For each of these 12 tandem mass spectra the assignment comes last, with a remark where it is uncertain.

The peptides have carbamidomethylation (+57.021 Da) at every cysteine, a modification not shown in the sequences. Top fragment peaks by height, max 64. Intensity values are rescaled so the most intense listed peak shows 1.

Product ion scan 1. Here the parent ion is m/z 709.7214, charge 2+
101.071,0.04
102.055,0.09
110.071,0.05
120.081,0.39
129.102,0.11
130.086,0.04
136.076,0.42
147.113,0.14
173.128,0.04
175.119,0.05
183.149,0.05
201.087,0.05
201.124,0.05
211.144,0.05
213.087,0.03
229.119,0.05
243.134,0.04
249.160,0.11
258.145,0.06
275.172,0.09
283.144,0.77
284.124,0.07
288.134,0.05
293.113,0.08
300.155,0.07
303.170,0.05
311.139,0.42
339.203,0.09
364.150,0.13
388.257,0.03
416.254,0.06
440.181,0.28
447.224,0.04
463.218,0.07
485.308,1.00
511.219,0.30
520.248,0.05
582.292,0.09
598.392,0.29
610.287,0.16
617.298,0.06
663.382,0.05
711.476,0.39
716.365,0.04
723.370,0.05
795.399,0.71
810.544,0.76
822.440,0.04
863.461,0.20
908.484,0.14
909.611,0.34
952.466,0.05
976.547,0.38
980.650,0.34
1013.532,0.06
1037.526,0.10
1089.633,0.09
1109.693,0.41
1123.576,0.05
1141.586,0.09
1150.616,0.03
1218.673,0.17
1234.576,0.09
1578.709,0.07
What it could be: no reliable match

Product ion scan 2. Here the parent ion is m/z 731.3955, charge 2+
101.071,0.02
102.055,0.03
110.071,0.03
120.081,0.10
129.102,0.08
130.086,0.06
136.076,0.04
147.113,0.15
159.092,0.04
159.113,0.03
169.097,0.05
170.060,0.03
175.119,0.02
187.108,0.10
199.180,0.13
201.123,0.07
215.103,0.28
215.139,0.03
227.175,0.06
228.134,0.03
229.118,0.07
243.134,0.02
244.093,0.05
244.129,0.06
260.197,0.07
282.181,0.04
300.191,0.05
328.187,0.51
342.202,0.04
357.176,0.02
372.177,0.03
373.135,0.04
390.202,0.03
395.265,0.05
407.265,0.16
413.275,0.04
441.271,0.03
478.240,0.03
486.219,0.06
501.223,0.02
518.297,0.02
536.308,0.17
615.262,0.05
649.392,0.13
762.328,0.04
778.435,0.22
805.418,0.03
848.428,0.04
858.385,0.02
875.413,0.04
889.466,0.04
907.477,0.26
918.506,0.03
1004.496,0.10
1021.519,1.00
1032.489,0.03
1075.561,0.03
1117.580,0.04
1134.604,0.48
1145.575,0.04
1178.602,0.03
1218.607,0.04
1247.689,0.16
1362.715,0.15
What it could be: no confident match

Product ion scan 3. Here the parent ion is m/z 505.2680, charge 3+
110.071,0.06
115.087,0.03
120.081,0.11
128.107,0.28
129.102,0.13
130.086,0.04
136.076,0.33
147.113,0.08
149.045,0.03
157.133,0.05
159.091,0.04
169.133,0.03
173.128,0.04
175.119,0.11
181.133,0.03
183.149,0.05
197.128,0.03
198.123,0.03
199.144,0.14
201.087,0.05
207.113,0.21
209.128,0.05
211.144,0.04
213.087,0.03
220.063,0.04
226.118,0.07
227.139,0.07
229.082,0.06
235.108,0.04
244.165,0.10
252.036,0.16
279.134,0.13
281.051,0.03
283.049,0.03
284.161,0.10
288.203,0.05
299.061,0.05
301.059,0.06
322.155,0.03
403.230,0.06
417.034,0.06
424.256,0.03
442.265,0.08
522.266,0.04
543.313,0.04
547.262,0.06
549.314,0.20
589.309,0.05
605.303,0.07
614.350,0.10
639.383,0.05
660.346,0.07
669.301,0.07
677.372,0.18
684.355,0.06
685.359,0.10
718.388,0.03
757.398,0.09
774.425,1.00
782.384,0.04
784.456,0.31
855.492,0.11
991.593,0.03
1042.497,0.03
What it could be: no confident match

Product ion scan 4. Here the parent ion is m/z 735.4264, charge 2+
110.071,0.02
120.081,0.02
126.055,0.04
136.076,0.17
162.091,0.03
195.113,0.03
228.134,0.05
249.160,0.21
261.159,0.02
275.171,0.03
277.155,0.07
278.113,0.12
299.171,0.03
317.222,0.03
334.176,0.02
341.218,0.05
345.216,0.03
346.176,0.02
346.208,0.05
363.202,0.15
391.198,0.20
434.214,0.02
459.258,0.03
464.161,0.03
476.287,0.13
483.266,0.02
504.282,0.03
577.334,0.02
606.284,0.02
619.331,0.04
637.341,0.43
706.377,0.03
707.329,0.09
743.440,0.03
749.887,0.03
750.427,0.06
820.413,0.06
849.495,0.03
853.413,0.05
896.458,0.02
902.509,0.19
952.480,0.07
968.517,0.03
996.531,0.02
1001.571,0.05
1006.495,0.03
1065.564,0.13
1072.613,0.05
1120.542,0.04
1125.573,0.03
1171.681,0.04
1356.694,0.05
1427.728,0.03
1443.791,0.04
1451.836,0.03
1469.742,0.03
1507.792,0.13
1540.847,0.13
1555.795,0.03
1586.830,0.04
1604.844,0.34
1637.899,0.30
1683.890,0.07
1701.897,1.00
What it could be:
1. QGLVAVPLYSGLPR	40%
Peak annotations:
ion	m/z
y8	902.509
imm Y	136.076
y10	1072.613
y9	1001.571
y11	1171.681
b3	299.171
y11-H2O++	577.334

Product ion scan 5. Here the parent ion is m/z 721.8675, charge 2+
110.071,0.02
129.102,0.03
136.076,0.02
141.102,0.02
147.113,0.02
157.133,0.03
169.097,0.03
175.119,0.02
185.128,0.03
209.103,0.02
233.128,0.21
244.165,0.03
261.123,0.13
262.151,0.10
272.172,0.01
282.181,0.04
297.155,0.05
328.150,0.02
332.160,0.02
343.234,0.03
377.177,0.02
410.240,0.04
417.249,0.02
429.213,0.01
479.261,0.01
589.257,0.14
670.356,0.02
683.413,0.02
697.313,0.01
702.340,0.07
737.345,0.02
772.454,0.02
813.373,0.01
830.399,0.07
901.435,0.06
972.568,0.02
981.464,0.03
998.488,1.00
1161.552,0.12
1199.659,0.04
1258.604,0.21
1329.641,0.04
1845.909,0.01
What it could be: unidentified

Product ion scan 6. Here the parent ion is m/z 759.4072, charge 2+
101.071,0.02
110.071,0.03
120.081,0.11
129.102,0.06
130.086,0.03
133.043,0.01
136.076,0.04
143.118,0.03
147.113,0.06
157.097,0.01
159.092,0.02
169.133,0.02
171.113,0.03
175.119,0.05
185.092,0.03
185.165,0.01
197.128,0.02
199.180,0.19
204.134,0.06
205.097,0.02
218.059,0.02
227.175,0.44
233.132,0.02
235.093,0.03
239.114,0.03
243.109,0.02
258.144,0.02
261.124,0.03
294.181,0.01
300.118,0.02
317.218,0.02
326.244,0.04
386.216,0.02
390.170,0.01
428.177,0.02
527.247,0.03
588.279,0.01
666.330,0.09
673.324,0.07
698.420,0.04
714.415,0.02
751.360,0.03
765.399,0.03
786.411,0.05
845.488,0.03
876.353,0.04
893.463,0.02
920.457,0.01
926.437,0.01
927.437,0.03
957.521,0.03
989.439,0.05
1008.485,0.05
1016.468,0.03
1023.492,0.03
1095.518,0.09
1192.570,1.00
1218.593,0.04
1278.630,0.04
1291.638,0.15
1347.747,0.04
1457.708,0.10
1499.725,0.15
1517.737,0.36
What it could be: no reliable match

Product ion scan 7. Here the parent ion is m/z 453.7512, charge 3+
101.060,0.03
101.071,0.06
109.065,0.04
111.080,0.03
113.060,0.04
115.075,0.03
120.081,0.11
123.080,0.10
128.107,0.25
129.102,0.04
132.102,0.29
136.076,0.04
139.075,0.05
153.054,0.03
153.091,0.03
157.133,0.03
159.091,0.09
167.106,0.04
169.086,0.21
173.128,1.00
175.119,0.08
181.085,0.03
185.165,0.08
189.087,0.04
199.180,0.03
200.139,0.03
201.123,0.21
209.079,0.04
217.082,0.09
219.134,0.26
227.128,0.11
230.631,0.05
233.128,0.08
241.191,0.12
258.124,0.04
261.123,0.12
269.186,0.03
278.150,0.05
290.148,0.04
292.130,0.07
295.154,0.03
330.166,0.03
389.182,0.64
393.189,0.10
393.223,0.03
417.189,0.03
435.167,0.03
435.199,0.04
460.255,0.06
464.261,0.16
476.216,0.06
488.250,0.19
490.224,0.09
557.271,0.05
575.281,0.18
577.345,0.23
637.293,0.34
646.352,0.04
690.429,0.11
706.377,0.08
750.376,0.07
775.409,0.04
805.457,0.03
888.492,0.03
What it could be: unidentified

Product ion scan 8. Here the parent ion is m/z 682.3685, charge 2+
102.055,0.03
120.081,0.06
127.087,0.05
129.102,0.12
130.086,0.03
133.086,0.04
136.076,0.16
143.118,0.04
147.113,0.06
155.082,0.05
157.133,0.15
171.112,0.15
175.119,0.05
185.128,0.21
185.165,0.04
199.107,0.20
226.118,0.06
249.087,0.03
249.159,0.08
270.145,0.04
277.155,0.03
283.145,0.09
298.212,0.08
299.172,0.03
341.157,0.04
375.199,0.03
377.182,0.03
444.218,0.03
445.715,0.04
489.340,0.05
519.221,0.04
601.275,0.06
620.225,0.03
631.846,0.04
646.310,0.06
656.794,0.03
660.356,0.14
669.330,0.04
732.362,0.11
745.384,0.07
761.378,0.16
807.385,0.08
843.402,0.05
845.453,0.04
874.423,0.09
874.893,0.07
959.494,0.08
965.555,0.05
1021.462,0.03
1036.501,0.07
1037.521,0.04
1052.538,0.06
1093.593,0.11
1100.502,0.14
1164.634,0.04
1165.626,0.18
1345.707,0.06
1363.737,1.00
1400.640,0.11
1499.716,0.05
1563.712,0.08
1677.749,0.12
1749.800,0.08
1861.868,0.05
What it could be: unidentified

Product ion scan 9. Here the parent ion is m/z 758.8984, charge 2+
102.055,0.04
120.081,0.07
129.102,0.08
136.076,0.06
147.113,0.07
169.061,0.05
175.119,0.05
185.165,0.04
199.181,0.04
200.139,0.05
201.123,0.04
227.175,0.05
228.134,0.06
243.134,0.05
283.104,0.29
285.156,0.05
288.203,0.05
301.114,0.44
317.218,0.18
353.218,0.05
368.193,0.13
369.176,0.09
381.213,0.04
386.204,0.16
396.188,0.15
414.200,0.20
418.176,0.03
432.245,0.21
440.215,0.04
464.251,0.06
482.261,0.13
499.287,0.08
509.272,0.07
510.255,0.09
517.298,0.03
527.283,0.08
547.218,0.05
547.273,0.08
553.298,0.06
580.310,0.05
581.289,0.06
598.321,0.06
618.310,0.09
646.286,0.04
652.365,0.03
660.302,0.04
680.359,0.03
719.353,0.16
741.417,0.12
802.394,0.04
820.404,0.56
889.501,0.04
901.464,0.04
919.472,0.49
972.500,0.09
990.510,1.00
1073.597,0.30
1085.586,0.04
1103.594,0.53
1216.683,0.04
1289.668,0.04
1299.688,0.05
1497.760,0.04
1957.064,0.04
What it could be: not identified

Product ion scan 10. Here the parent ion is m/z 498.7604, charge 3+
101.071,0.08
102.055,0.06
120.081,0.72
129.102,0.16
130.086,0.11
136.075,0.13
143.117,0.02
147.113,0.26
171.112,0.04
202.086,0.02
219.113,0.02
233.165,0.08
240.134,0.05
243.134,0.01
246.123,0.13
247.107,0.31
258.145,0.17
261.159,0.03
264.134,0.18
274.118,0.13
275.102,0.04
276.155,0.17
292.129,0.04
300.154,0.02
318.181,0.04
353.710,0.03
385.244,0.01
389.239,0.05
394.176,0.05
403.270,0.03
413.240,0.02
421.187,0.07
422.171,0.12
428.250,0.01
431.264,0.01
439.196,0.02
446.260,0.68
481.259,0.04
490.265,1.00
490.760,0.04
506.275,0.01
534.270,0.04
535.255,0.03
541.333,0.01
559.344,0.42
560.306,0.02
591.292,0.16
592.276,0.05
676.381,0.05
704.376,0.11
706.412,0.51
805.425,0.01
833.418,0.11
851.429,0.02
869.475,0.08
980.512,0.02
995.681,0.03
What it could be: unidentified

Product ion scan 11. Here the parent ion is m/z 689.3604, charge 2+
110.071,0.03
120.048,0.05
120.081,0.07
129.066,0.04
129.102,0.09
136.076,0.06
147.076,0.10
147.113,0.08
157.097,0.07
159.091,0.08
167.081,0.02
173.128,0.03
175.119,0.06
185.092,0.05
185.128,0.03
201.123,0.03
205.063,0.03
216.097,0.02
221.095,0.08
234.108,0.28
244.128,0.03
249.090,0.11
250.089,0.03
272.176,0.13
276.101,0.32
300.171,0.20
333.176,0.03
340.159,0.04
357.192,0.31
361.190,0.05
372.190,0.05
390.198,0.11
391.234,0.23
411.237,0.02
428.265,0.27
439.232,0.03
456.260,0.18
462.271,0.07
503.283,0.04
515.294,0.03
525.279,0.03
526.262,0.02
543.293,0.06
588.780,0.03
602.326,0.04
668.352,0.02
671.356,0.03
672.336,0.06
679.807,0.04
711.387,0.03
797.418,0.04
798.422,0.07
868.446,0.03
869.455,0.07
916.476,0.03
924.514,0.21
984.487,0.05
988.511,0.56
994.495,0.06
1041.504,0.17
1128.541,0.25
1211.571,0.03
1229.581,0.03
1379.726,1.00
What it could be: none found

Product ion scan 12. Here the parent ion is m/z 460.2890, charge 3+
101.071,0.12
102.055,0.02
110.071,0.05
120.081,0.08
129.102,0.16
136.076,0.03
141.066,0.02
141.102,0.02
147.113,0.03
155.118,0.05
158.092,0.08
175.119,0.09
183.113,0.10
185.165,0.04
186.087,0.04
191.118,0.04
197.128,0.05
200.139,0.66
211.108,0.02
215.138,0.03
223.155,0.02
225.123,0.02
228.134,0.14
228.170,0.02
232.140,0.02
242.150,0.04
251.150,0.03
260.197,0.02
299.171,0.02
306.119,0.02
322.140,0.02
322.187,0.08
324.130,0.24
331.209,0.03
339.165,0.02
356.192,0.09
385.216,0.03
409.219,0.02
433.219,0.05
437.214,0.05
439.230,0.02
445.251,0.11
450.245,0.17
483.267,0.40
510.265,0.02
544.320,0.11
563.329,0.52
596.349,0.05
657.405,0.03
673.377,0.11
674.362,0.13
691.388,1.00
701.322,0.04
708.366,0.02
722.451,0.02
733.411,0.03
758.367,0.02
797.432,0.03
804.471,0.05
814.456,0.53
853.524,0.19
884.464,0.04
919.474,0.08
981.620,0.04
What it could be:
1. NALVKPVIVNVGR	90%
Calculated mass: 1377.8456 Da; Matched intensity: 12%; Cleavages seen: 10 of 12
Peak annotations:
ion	m/z
y8	853.524
y5	544.320
y4	445.251
y1	175.119
a2	158.092
y9	981.620
b2	186.087
y6	657.405
y3	331.209
y2	232.140
b3	299.171
b7	722.451

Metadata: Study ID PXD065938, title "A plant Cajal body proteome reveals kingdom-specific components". In terms of species, the sample is from Nicotiana benthamiana. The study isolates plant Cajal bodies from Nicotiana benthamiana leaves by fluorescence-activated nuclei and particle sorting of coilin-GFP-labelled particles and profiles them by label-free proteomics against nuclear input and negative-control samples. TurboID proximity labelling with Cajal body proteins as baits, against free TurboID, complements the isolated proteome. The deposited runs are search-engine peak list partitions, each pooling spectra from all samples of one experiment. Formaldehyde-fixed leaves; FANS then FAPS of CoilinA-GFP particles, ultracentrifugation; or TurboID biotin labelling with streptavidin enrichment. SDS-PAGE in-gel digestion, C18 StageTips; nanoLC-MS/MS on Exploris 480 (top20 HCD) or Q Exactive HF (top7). The proteins underwent trypsin digestion. Multiply charged fragments may be listed at their singly charged m/z, since the data were charge-deconvoluted.